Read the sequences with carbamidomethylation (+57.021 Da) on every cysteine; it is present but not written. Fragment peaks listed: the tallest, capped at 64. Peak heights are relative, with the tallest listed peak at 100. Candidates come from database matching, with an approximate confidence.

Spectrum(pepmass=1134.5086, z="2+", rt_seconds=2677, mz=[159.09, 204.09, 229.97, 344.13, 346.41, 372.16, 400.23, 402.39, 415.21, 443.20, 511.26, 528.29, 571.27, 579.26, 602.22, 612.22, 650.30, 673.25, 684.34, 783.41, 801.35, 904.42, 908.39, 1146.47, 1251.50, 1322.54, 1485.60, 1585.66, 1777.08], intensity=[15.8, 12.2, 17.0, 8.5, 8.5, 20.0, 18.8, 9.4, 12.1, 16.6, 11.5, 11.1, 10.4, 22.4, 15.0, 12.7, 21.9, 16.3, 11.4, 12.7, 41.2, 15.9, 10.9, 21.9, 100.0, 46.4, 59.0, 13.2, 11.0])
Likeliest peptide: IAGWGAQVYAPMDEEAKSEES
Conf.: probable, 90%
Formula: C98H146N24O36S; Theoretical neutral mass: 2267.0052 Da; Source protein: Phospholipase, patatin family protein (TGGT1_232600, S7V2V6); Species: Toxoplasma gondii; Measured neutral mass: 2267.003 Da
Fragment matches: 579.26 -> y5, 650.30 -> y6, 908.39 -> y8, 1251.50 -> y11, 1322.54 -> y12, 1485.60 -> y13, 684.34 -> b7, 783.41 -> b8, 344.13 -> internal PMD, 372.16 -> internal AGWG, 443.20 -> internal WGAQ, 602.22 -> internal PMDEE, 673.25 -> internal PMDEEA, 159.09 -> imm W

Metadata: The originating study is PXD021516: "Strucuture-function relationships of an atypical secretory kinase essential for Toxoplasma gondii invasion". Sample from Toxoplasma gondii GT1. RON4 immunoprecipitate run into SDS-PAGE gel, in-gel trypsin digestion, nanoLC (Easy nLC 1000, C18) on Q Exactive Plus Orbitrap. Protease for the digest: trypsin. Instrument of acquisition: Q Exactive Plus.